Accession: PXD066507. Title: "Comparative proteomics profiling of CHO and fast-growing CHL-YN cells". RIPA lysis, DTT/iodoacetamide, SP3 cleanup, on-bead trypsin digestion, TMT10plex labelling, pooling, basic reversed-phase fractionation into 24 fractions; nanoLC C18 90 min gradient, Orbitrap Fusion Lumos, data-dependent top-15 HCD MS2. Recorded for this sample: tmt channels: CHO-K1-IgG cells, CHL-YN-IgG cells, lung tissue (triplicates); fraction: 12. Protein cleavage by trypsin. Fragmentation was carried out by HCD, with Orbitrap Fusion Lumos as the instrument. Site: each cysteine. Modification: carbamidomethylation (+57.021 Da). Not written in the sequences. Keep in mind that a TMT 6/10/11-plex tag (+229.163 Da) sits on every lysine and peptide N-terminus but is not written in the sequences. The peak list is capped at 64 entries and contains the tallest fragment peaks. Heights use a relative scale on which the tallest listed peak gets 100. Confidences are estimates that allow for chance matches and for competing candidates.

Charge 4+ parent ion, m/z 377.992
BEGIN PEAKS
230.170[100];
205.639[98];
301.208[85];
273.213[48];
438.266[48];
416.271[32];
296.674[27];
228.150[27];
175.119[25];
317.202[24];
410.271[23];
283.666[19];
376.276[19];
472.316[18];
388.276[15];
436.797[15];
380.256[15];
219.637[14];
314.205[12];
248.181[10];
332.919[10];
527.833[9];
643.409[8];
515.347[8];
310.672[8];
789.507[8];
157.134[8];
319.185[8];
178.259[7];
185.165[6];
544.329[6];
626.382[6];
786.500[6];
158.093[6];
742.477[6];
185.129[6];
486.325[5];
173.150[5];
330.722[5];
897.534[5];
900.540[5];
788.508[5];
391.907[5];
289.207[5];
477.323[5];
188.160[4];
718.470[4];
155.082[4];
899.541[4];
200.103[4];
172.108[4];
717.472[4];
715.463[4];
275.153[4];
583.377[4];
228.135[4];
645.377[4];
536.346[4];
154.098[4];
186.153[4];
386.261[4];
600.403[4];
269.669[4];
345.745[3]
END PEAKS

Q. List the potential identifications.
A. AHQALVQKR - very strong

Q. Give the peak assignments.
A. 157.134 is AL-CO internal | 158.093 is y1-NH3 | 172.108 is QA-CO internal | 175.119 is y1 | 185.129 is AL internal | 200.103 is QA internal | 219.637 is b2 2+ | 228.135 is VQ internal | 230.170 is tag ion | 273.213 is a1 | 275.153 is b3-NH3 2+ | 283.666 is b3 2+ | 301.208 is b1 | 310.672 is b4-NH3 2+ | 319.185 is b4 2+ | 330.722 is y3 2+ | 380.256 is y4 2+ | 410.271 is a2 | 436.797 is y5 2+ | 438.266 is b2 | 472.316 is y6 2+ | 486.325 is QK internal | 515.347 is y2-NH3 | 527.833 is y7-NH3 2+ | 536.346 is y7 2+ | 643.409 is y3-NH3 | 742.477 is y4-NH3

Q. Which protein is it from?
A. ATP synthase subunit b (Atp5pb, A0A8C2M2B3), residues 156 to 164 (other genes whose proteins hold it: 1).